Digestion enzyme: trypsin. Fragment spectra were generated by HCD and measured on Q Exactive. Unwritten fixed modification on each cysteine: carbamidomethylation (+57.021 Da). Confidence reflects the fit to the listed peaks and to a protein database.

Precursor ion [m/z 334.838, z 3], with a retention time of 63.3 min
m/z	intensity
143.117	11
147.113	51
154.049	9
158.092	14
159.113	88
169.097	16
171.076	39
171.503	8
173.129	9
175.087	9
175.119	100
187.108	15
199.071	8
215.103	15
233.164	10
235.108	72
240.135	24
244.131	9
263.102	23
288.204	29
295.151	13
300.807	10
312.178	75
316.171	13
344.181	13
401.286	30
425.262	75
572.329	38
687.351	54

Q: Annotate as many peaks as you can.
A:
y1-NH3: 158.092
int. SV-CO: 159.113
int. SV-H2O: 169.097
y1: 175.119
int. SV: 187.108
b2-H2O: 199.071
int. VD: 215.103
int. DF-CO: 235.108
int. DF: 263.102
y2-NH3: 295.151
y2: 312.178
y5++: 344.181
y3: 425.262
y4: 572.329
y5: 687.351

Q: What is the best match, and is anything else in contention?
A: ESVDFLHR [confident, 99%]

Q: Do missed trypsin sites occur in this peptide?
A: None present.